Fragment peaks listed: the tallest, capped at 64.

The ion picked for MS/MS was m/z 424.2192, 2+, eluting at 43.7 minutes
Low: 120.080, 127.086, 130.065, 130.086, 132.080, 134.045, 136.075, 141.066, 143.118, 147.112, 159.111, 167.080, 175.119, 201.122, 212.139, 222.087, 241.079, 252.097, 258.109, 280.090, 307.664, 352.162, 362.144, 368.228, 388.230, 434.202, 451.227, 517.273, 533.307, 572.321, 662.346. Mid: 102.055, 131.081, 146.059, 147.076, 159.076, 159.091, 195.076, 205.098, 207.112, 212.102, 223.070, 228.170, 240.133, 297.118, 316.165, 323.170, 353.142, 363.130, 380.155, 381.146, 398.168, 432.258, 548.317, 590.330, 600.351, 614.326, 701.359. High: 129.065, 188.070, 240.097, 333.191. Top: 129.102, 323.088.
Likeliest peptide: EQGTVKW
Certainty: 0.99
Modifications: none
Chemical formula: C38H58N10O12
Theoretical neutral mass: 846.4236 Da
Mass error: +0.3 ppm
Intensity explained: 25%
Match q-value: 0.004
Protein match: Cold shock protein CspC (cspC, P39158)
Protein positions: 2-8
Protein's organism: Bacillus subtilis
Measured neutral mass: 846.424 Da
Termini: one end was not made by the enzyme
Residues the ladder does not order: E1-Q2
What each peak is: y1 205.098; y2 333.191; y3 432.258; y4 533.307; y5 590.330; b2 258.109; y2-NH3 316.165; y5-H2O 572.321; y6-NH3 701.359; b2-H2O 240.097; b2-NH3 241.079; b3-H2O 297.118; b4-H2O 398.168; a1 102.055; imm W 159.091

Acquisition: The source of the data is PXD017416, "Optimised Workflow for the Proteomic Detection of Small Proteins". Material from Bacillus subtilis subsp. subtilis str. 168 was analysed. Experimental condition: strain: 168 trp+; material: cells (intracellular proteins); extract: Lys-C digest; method: Q Exactive, HCD. Fragmented by HCD.